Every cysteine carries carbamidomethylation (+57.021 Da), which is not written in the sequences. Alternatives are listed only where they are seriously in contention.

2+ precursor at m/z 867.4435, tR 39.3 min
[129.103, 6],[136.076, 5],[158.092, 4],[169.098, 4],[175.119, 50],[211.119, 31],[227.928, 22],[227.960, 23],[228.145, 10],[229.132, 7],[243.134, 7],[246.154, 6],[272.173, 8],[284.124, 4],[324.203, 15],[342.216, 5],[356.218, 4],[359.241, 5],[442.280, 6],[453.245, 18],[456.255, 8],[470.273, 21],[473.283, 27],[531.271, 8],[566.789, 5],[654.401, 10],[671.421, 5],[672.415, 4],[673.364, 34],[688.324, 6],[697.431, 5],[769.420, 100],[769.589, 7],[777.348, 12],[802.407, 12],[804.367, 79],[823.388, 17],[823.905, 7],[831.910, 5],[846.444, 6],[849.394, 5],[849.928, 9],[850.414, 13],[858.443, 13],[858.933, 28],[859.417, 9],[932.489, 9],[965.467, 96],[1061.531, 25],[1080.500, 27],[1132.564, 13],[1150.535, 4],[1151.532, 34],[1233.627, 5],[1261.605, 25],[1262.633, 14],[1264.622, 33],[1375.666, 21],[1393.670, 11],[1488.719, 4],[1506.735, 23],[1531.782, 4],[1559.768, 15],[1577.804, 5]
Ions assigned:
175.119,y1
246.154,y2
359.241,y3
473.283,y4
673.364,y6
802.407,y7
965.467,y8
1080.500,y9
1151.532,y10
1264.622,y11
1393.670,y12
1506.735,y13
831.910,y14^2
228.145,b2
470.273,b4
654.401,b6
769.420,b7
932.489,b8
1061.531,b9
531.271,b9^2
1132.564,b10
566.789,b10^2
1261.605,b11
1375.666,b12
688.324,b12^2
1488.719,b13
1559.768,b14
158.092,y1-17
229.132,y2-17
342.216,y3-17
456.255,y4-17
211.119,b2-17
324.203,b3-17
453.245,b4-17
442.280,a4
1531.782,a14
858.443,precursor-18^2
858.933,precursor-17^2
243.134,internal LE
356.218,internal LEL
136.076,Y immonium
Putative peptide: ARLELADYEAENLAR
Probability: 0.99
PTMs: none
Theoretical neutral mass: 1732.8744 Da
Mass error: -1.1 ppm
Intensity explained: 74%
Backbone bonds with an ion: 14 of 14
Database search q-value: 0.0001
Precursor neutral mass: 1732.872 Da
Order taken from the database: none

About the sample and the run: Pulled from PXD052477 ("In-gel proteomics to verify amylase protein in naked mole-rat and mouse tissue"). Species listed for the study: Mus musculus and Heterocephalus glaber. Sample details: extract: in-gel tryptic digest. The digestion used trypsin. The fragmentation method was HCD, and the measurements were made on Orbitrap Exploris 480.